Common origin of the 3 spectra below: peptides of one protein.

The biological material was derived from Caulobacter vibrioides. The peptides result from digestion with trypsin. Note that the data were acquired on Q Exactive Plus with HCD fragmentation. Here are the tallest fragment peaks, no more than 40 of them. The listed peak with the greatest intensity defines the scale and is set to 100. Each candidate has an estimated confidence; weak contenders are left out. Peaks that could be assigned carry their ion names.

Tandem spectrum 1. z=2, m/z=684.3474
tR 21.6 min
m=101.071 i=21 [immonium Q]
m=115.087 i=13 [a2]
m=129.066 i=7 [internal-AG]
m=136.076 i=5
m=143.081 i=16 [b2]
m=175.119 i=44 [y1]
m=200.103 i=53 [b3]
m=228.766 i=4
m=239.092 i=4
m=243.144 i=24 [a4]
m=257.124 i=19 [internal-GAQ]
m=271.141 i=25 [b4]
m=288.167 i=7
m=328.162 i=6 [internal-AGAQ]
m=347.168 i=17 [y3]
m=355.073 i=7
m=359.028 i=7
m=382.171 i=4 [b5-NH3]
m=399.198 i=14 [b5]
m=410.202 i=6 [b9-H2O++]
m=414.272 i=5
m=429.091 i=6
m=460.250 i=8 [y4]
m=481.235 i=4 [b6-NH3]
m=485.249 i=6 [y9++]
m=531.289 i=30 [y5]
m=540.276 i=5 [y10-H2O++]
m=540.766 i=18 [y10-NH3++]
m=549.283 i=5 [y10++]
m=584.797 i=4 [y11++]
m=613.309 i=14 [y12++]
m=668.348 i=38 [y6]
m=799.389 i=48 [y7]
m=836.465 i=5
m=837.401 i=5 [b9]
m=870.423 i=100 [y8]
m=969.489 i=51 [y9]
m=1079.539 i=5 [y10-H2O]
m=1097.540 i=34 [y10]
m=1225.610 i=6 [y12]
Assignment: AAGAQVAMHAIGDR (0.99)

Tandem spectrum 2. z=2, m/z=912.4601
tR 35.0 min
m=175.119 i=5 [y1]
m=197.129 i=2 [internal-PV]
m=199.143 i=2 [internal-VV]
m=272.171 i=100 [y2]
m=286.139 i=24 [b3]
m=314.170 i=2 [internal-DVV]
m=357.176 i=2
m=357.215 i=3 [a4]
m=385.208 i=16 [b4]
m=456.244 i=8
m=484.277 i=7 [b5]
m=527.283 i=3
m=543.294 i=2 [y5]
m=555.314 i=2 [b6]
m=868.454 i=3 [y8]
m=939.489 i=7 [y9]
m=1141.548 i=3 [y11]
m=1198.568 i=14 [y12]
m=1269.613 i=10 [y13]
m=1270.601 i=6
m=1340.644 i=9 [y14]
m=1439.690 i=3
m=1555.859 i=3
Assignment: ADVVVAAGSDAPVEVGDPR (0.99)

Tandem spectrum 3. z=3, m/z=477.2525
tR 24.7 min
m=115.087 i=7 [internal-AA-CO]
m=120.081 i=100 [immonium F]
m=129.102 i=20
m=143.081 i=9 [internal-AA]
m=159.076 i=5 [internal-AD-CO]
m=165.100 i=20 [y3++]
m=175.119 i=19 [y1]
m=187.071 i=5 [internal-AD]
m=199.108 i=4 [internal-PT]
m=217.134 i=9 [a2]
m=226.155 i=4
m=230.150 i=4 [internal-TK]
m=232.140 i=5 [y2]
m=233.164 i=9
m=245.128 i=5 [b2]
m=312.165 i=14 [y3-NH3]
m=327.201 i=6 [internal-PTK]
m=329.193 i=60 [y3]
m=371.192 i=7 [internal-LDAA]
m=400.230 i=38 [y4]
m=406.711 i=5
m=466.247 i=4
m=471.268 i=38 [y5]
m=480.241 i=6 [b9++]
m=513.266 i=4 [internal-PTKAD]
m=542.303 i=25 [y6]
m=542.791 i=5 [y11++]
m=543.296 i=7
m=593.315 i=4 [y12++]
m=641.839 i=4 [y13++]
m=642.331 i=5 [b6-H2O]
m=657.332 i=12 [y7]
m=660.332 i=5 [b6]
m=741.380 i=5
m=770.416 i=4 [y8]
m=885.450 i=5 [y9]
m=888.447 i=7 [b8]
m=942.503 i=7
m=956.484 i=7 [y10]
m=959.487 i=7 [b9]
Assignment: FPTKADLDAAAPGR (0.99)

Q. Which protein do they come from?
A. Metal-dependent hydrolase (CCNA_00695, A0A0H3C7L1).

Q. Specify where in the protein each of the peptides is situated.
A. FPTKADLDAAAPGR (140-153), AAGAQVAMHAIGDR (340-353), ADVVVAAGSDAPVEVGDPR (433-451).

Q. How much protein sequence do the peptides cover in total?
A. Coverage 9% (47/544 residues).